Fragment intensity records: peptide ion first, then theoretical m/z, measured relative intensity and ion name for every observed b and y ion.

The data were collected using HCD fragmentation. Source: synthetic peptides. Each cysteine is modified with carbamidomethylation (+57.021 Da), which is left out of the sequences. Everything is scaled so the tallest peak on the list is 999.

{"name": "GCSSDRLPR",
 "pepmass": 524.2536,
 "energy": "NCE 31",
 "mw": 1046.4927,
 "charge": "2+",
 "ions": [[175.119,386,"y1"],[218.059,196,"b2"],[271.182,999,"y4(2+)"],[272.172,227,"y2"],[305.091,38,"b3"],[385.256,112,"y3"],[415.728,145,"y7(2+)"],[663.252,70,"b6"],[776.336,126,"b7"],[873.388,49,"b8"]]}

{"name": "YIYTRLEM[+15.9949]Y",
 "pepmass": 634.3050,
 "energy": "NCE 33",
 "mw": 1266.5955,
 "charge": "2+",
 "ions": [[182.081,68,"y1"],[277.155,240,"b2"],[329.117,90,"y2"],[440.218,9,"b3"],[458.159,11,"y3"],[470.250,5,"b7(2+)"],[496.231,7,"y7(2+)"],[541.266,3,"b4"],[571.243,6,"y4"],[697.367,73,"b5"],[727.344,50,"y5"],[828.392,260,"y6"],[939.493,132,"b7"],[991.455,999,"y7"],[1086.529,36,"b8"],[1104.539,83,"y8"]]}

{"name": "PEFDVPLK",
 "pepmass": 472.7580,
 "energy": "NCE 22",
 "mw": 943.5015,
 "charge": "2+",
 "ions": [[147.113,308,"y1"],[227.103,789,"b2"],[260.197,597,"y2"],[357.250,273,"y3"],[456.318,345,"y4"],[489.198,235,"b4"],[571.345,245,"y5"],[588.266,259,"b5"],[718.413,999,"y6"],[847.456,438,"y7"]]}

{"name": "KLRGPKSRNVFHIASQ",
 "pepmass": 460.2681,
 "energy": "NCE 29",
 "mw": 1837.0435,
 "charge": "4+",
 "ions": [[147.076,296,"y1"],[234.108,310,"y2"],[305.146,20,"y3"],[418.230,6,"y4"],[428.595,15,"b11(3+)"],[474.281,999,"b12(3+)"],[511.976,299,"b13(3+)"],[535.655,440,"b14(3+)"],[564.665,279,"b15(3+)"],[568.854,8,"b10(2+)"],[642.388,185,"b11(2+)"],[710.918,725,"b12(2+)"],[767.460,19,"b13(2+)"]]}

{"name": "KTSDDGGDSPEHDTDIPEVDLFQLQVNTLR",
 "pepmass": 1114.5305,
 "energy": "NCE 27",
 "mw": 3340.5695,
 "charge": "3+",
 "ions": [[175.119,130,"y1"],[288.203,40,"y2"],[389.251,74,"y3"],[432.209,108,"b4"],[503.294,169,"y4"],[547.236,165,"b5"],[602.362,195,"y5"],[613.750,53,"b12(2+)"],[671.263,135,"b13(2+)"],[721.787,44,"b14(2+)"],[730.421,260,"y6"],[776.306,154,"b8"],[779.300,869,"b15(2+)"],[835.842,999,"b16(2+)"],[843.505,330,"y7"],[863.338,73,"b9"],[884.369,67,"b17(2+)"],[892.999,53,"y15(2+)"],[948.890,140,"b18(2+)"],[971.563,357,"y8"],[998.424,187,"b19(2+)"],[1055.938,238,"b20(2+)"],[1089.433,44,"b11"],[1112.480,185,"b21(2+)"],[1118.632,341,"y9"],[1186.014,120,"b22(2+)"],[1231.716,159,"y10"],[1250.043,72,"b23(2+)"],[1283.643,75,"y22(2+)"],[1306.585,72,"b24(2+)"],[1346.743,298,"y11"],[1398.178,45,"y25(2+)"],[1445.811,53,"y12"],[1670.678,192,"b16"],[1784.990,31,"y15"]]}

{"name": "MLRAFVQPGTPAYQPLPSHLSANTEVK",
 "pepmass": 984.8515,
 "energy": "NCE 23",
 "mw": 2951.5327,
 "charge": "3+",
 "ions": [[147.113,63,"y1"],[499.767,74,"y9(2+)"],[551.297,149,"b10(2+)"],[591.809,659,"y11(2+)"],[635.342,210,"b12(2+)"],[696.878,909,"y13(2+)"],[716.874,264,"b13(2+)"],[718.407,171,"b6"],[748.384,132,"y7"],[780.903,668,"b14(2+)"],[829.430,224,"b15(2+)"],[842.439,134,"y15(2+)"],[846.465,730,"b7"],[861.468,140,"y8"],[885.972,229,"b16(2+)"],[926.484,497,"y17(2+)"],[998.527,87,"y9"],[1046.543,121,"b19(2+)"],[1054.045,382,"y20(2+)"],[1101.587,721,"b10"],[1103.085,124,"b20(2+)"],[1182.611,934,"y11"],[1269.677,148,"b12"],[1354.187,228,"b25(2+)"],[1354.711,317,"y25(2+)"],[1392.748,999,"y13"],[1403.721,132,"b26(2+)"],[1432.741,170,"b13"],[1560.799,335,"b14"],[1770.936,132,"b16"]]}

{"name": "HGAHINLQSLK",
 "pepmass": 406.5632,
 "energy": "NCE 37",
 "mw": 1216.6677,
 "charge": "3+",
 "ions": [[147.113,360,"y1"],[195.088,295,"b2"],[202.095,160,"b4(2+)"],[258.638,109,"b5(2+)"],[260.197,91,"y2"],[266.125,518,"b3"],[315.659,999,"b6(2+)"],[347.229,172,"y3"],[372.201,281,"b7(2+)"],[403.184,803,"b4"],[436.230,54,"b8(2+)"],[475.287,50,"y4"],[516.268,147,"b5"],[588.372,49,"y5"],[630.311,170,"b6"],[702.414,76,"y6"],[743.395,85,"b7"]]}

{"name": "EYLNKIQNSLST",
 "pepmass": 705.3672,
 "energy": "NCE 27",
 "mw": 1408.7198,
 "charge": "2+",
 "ions": [[120.066,261,"y1"],[207.098,999,"y2"],[293.113,866,"b2"],[320.182,111,"y3"],[406.197,159,"b3"],[407.214,70,"y4"],[520.240,72,"b4"],[521.257,101,"y5"],[545.780,228,"b9(2+)"],[559.314,40,"y10(2+)"],[645.838,110,"b11(2+)"],[648.335,79,"b5"],[649.315,400,"y6"],[761.419,320,"b6"],[762.399,208,"y7"],[889.478,267,"b7"],[890.494,341,"y8"],[1003.521,114,"b8"],[1004.537,619,"y9"],[1090.553,233,"b9"],[1117.621,464,"y10"],[1203.637,244,"b10"]]}